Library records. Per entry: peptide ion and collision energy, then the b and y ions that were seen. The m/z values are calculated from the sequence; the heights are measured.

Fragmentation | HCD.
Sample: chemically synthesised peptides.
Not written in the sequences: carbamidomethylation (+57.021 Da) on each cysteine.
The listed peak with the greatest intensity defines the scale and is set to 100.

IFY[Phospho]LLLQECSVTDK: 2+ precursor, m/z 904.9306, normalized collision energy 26
m/z: 147.113 | I: 6 "y1+"
m/z: 261.160 | I: 19 "b2+"
m/z: 363.187 | I: 31 "y3+"
m/z: 504.189 | I: 98 "b3+"
m/z: 549.288 | I: 9 "y5+"
m/z: 617.273 | I: 91 "b4+"
m/z: 709.319 | I: 25 "y6+"
m/z: 730.358 | I: 65 "b5+"
m/z: 838.361 | I: 61 "y7+"
m/z: 843.442 | I: 37 "b6+"
m/z: 848.389 | I: 9 "y13++"
m/z: 966.420 | I: 98 "y8+"
m/z: 1079.504 | I: 100 "y9+"
m/z: 1100.543 | I: 9 "b8+"
m/z: 1192.588 | I: 56 "y10+"
m/z: 1305.672 | I: 27 "y11+"
m/z: 1548.702 | I: 27 "y12+"

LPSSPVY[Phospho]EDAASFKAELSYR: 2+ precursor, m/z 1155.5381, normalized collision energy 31
m/z: 175.119 | I: 17 "y1+"
m/z: 211.144 | I: 12 "b2+"
m/z: 298.176 | I: 3 "b3+"
m/z: 338.182 | I: 8 "y2+"
m/z: 385.208 | I: 14 "b4+"
m/z: 425.214 | I: 21 "y3+"
m/z: 538.298 | I: 24 "y4+"
m/z: 581.329 | I: 9 "b6+"
m/z: 667.341 | I: 21 "y5+"
m/z: 738.378 | I: 38 "y6+"
m/z: 824.359 | I: 6 "b7+"
m/z: 865.377 | I: 18 "y14++"
m/z: 866.473 | I: 22 "y7+"
m/z: 953.402 | I: 5 "b8+"
m/z: 963.438 | I: 100 "y16++"
m/z: 1006.954 | I: 43 "y17++"
m/z: 1013.541 | I: 17 "y8+"
m/z: 1050.470 | I: 34 "y18++"
m/z: 1068.429 | I: 14 "b9+"
m/z: 1098.996 | I: 55 "y19++"
m/z: 1100.573 | I: 37 "y9+"
m/z: 1171.611 | I: 25 "y10+"
m/z: 1242.648 | I: 41 "y11+"
m/z: 1357.675 | I: 19 "y12+"
m/z: 1486.717 | I: 17 "y13+"
m/z: 1729.747 | I: 6 "y14+"
m/z: 1828.815 | I: 4 "y15+"

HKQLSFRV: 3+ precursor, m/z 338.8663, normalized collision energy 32
m/z: 118.086 | I: 1 "y1+"
m/z: 197.614 | I: 4 "b3++"
m/z: 211.132 | I: 1 "y3++"
m/z: 254.156 | I: 1 "b4++"
m/z: 266.161 | I: 31 "b2+"
m/z: 274.187 | I: 13 "y2+"
m/z: 297.672 | I: 2 "b5++"
m/z: 394.220 | I: 11 "b3+"
m/z: 421.256 | I: 49 "y3+"
m/z: 508.288 | I: 100 "y4+"
m/z: 621.372 | I: 11 "y5+"
m/z: 749.430 | I: 2 "y6+"

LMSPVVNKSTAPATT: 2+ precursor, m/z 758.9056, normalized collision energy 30
m/z: 120.066 | I: 8 "y1+"
m/z: 221.113 | I: 47 "y2+"
m/z: 245.132 | I: 54 "b2+"
m/z: 292.150 | I: 3 "y3+"
m/z: 332.164 | I: 31 "b3+"
m/z: 389.203 | I: 100 "y4+"
m/z: 429.217 | I: 1 "b4+"
m/z: 460.240 | I: 13 "y5+"
m/z: 528.285 | I: 9 "b5+"
m/z: 593.327 | I: 25 "y12++"
m/z: 627.353 | I: 7 "b6+"
m/z: 636.843 | I: 9 "y13++"
m/z: 648.320 | I: 2 "y7+"
m/z: 699.376 | I: 3 "b14++"
m/z: 741.396 | I: 8 "b7+"
m/z: 776.415 | I: 8 "y8+"
m/z: 869.491 | I: 2 "b8+"
m/z: 890.458 | I: 22 "y9+"
m/z: 956.523 | I: 3 "b9+"
m/z: 989.526 | I: 21 "y10+"
m/z: 1057.571 | I: 4 "b10+"
m/z: 1088.595 | I: 5 "y11+"
m/z: 1128.608 | I: 28 "b11+"
m/z: 1185.647 | I: 23 "y12+"
m/z: 1272.679 | I: 17 "y13+"
m/z: 1296.698 | I: 4 "b13+"

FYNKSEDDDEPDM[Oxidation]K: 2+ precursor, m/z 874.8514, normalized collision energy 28
m/z: 147.113 | I: 11 "y1+"
m/z: 294.148 | I: 94 "y2+"
m/z: 311.139 | I: 32 "b2+"
m/z: 425.182 | I: 29 "b3+"
m/z: 506.228 | I: 100 "y4+"
m/z: 553.277 | I: 21 "b4+"
m/z: 635.271 | I: 31 "y5+"
m/z: 640.309 | I: 15 "b5+"
m/z: 662.764 | I: 18 "y11++"
m/z: 719.786 | I: 73 "y12++"
m/z: 750.297 | I: 19 "y6+"
m/z: 801.317 | I: 36 "y13++"
m/z: 865.324 | I: 18 "y7+"
m/z: 884.378 | I: 12 "b7+"
m/z: 980.351 | I: 18 "y8+"
m/z: 999.405 | I: 20 "b8+"
m/z: 1109.394 | I: 40 "y9+"
m/z: 1114.432 | I: 34 "b9+"
m/z: 1196.426 | I: 92 "y10+"
m/z: 1243.475 | I: 48 "b10+"
m/z: 1324.521 | I: 19 "y11+"
m/z: 1438.564 | I: 19 "y12+"
m/z: 1455.555 | I: 49 "b12+"

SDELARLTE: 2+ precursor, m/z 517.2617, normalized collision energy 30
m/z: 148.060 | I: 26 "y1+"
m/z: 203.066 | I: 65 "b2+"
m/z: 249.108 | I: 21 "y2+"
m/z: 295.169 | I: 5 "y5++"
m/z: 332.109 | I: 53 "b3+"
m/z: 336.669 | I: 5 "b6++"
m/z: 445.193 | I: 6 "b4+"
m/z: 516.230 | I: 2 "b5+"
m/z: 518.293 | I: 24 "y4+"
m/z: 589.330 | I: 100 "y5+"
m/z: 672.331 | I: 17 "b6+"
m/z: 702.414 | I: 70 "y6+"
m/z: 785.415 | I: 14 "b7+"
m/z: 831.457 | I: 58 "y7+"
m/z: 886.463 | I: 13 "b8+"
m/z: 946.484 | I: 7 "y8+"

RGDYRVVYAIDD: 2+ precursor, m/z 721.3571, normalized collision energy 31
m/z: 214.130 | I: 2 "b2+"
m/z: 249.072 | I: 5 "y2+"
m/z: 329.157 | I: 41 "b3+"
m/z: 362.156 | I: 2 "y3+"
m/z: 374.198 | I: 2 "b6++"
m/z: 423.733 | I: 9 "b7++"
m/z: 505.264 | I: 9 "b8++"
m/z: 540.783 | I: 16 "b9++"
m/z: 597.325 | I: 14 "b10++"
m/z: 648.321 | I: 2 "b5+"
m/z: 654.838 | I: 100 "b11++"
m/z: 1113.557 | I: 27 "y9+"
m/z: 1285.606 | I: 4 "y11+"